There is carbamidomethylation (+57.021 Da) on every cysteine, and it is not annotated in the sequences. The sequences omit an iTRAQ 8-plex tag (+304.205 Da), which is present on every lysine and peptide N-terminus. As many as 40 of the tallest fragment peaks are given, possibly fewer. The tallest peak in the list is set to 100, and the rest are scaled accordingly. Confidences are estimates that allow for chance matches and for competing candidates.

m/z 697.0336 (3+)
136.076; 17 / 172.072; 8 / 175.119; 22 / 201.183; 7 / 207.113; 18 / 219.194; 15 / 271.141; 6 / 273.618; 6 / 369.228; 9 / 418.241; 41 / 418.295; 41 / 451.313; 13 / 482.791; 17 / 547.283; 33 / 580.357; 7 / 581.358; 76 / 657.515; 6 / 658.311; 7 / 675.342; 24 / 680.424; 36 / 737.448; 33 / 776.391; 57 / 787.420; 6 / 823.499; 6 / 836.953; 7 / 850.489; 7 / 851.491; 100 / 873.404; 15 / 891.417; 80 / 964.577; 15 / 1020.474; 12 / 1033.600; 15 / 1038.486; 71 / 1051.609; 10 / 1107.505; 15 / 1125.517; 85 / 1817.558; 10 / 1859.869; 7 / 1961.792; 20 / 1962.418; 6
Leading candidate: LYVGNLSFDTQEGSVR
Confidence: 99%
Mods: only the fixed ones
Chemical formula: C85[13C]7H145N24[15N]O30
Explained intensity: 84%
Cleavages seen: 13 of 15
Peak labels: 851.491: b5, 1125.517: y10, 891.417: y8, 581.358: b2, 1038.486: y9, 776.391: y7, 418.241: y4, 418.295: b1, 680.424: b3, 547.283: y5, 737.448: b4, 675.342: y6, 175.119: y1, 136.076: imm(Y), 964.577: b6, 1033.600: b7-H2O, 1107.505: y10-H2O, 873.404: y8-H2O, 1020.474: y9-H2O, 1051.609: b7, 172.072: internal GN, 658.311: y6-NH3, 271.141: internal VGN, 823.499: a5

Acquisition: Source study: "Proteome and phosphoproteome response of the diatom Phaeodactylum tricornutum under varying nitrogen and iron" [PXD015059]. Species sampled: Phaeodactylum tricornutum. Measured on LTQ Orbitrap Velos.